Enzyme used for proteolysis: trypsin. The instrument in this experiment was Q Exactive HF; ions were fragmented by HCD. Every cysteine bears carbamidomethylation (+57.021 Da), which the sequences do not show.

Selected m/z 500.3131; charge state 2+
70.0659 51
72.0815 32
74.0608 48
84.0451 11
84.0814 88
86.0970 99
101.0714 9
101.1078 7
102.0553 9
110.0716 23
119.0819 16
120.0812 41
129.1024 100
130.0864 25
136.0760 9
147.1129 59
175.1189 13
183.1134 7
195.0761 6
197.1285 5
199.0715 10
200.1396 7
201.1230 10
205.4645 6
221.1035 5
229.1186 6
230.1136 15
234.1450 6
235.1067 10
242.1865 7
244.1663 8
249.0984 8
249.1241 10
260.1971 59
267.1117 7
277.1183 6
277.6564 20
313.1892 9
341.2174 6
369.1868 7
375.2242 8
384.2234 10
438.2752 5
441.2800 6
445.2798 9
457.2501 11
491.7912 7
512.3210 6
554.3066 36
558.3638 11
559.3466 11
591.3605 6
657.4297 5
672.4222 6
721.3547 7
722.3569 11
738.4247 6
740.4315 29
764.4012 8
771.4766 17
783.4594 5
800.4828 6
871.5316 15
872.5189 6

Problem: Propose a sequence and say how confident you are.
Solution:
  KAQIAIDIK 99%

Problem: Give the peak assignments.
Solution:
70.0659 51 none
72.0815 32 none
74.0608 48 none
84.0451 11 immonium Q-NH3
84.0814 88 immonium K-NH3
86.0970 99 immonium L/I
101.0714 9 immonium Q
101.1078 7 a_1
102.0553 9 none
110.0716 23 none
119.0819 16 none
120.0812 41 none
129.1024 100 y_1-H2O
130.0864 25 y_1-NH3
136.0760 9 none
147.1129 59 y_1
175.1189 13 none
183.1134 7 b_2-NH3
195.0761 6 none
197.1285 5 none
199.0715 10 none
200.1396 7 b_2
201.1230 10 none
205.4645 6 none
221.1035 5 none
229.1186 6 none
230.1136 15 none
234.1450 6 none
235.1067 10 none
242.1865 7 y_2-H2O
244.1663 8 none
249.0984 8 none
249.1241 10 none
260.1971 59 y_2
267.1117 7 none
277.1183 6 none
277.6564 20 none
313.1892 9 AQI internal
341.2174 6 none
369.1868 7 none
375.2242 8 y_3
384.2234 10 AQIA internal
438.2752 5 none
441.2800 6 b_4
445.2798 9 none
457.2501 11 none
491.7912 7 none
512.3210 6 b_5
554.3066 36 none
558.3638 11 none
559.3466 11 y_5
591.3605 6 none
657.4297 5 none
672.4222 6 y_6
721.3547 7 none
722.3569 11 none
738.4247 6 none
740.4315 29 b_7
764.4012 8 none
771.4766 17 none
783.4594 5 y_7-NH3
800.4828 6 y_7
871.5316 15 y_8
872.5189 6 none

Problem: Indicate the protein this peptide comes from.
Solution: Exosome RNA helicase MTR4 (MTREX, P42285), residues 825 to 833.

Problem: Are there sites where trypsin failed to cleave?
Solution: The enzyme failed to cut after K1, giving a count of 1.